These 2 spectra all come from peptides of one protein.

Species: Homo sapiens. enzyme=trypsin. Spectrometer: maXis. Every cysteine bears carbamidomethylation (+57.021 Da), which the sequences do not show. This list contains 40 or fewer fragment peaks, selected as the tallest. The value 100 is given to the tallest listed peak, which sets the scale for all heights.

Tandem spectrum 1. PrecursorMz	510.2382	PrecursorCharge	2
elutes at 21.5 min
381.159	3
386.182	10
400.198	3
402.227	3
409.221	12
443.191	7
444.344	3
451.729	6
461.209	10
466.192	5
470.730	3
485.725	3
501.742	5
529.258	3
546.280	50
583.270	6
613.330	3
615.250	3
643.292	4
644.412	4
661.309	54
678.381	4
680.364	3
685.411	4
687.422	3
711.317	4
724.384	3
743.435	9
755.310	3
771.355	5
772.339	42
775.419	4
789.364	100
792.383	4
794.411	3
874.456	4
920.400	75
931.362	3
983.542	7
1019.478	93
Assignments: 409.221 [y3 +FSR], 546.280 [y4 +H], 661.309 [y5 +D], 789.364 [y6 +Q], 920.400 [y7 +M], 529.258 [y4-NH3], 643.292 [y5-H2O], 771.355 [y6-H2O], 772.339 [y6-NH3], 386.182 [y6-H2O 2+], 1019.478 [p]
Rank 1: VMQDHFSR (99%)

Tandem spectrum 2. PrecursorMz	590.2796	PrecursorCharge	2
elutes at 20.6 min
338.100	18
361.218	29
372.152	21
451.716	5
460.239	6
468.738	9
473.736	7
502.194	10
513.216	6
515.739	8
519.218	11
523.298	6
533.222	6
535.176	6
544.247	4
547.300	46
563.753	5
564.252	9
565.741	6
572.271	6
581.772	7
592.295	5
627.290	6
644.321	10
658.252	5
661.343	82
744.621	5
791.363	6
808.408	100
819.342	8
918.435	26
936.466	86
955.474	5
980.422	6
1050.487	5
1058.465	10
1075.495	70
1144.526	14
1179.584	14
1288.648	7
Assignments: 361.218 [y3 +VSR], 547.300 [y4 +W], 661.343 [y5 +N], 808.408 [y6 +F], 936.466 [y7 +Q], 468.738 [y7 2+], 372.152 [b3 +NEQ], 519.218 [b4 +F], 819.342 [b6 +NW], 644.321 [y5-NH3], 502.194 [b4-NH3], 581.772 [p-NH3 2+]
Rank 1: NEQFNWVSR (99%)

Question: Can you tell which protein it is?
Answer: Clusterin (CLU, P10909).

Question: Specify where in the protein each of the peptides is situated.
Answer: VMQDHFSR (175-182), NEQFNWVSR (363-371).

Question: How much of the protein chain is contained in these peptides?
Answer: Out of 449 residues, 17; that is 4%.